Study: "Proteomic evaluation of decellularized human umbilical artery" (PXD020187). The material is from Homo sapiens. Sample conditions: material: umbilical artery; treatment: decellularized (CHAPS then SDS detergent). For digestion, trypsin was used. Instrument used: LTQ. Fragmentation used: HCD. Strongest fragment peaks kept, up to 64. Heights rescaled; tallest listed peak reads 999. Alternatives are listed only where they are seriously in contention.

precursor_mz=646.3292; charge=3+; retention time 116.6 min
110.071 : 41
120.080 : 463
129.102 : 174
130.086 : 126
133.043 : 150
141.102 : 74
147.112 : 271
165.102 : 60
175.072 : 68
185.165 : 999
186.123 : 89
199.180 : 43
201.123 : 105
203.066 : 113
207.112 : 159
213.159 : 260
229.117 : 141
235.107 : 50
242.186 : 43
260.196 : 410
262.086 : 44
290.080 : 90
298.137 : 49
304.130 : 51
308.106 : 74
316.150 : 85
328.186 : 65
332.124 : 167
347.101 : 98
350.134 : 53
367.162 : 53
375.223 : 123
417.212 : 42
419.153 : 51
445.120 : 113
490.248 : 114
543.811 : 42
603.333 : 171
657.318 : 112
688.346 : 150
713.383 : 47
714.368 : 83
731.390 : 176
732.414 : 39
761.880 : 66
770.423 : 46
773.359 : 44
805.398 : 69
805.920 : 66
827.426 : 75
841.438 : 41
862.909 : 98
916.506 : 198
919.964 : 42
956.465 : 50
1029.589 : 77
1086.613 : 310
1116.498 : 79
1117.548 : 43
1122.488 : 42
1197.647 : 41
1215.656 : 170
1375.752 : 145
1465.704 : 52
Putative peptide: VLDSFC(+57.02)EGLK(+57.02)QLDDLK [highly likely, 90%]
Calculated monoisotopic mass: 1935.9612 Da | Cleavages seen: 14 of 15 | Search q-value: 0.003 | Protein match: Hemoglobin fetal subunit beta (P02081) | Location: 66-81 | Species: Bos taurus | Precursor neutral mass: 1935.966 Da | Order not shown by the fragments: V1-L2
Peak assignments: 120.080 = imm(F); 129.102 = y1-H2O; 130.086 = y1-NH3; 133.043 = imm(C(cam)); 147.112 = y1; 175.072 = internal DS-CO; 185.165 = a2; 201.123 = internal LD-CO; 203.066 = internal DS; 207.112 = internal SF-CO; 213.159 = b2; 229.117 = internal LD; 235.107 = internal SF; 242.186 = y2-H2O; 260.196 = y2; 262.086 = internal C(+57.02)E-CO; 290.080 = internal C(+57.02)E; 298.137 = internal LDS-H2O; 308.106 = internal FC(+57.02); 316.150 = internal LDS; 328.186 = b3; 332.124 = internal DSF-H2O; 347.101 = internal C(+57.02)EG; 350.134 = internal DSF; 375.223 = y3; 490.248 = y4; 543.811 = y9(2+); 603.333 = y5; 688.346 = y11(2+); 713.383 = y6-H2O; 714.368 = y6-NH3; 731.390 = y6; 761.880 = y12(2+); 773.359 = b13-NH3(2+); 805.398 = y13(2+); 862.909 = y14(2+); 916.506 = y7; 1029.589 = y8; 1086.613 = y9; 1197.647 = y10-H2O; 1215.656 = y10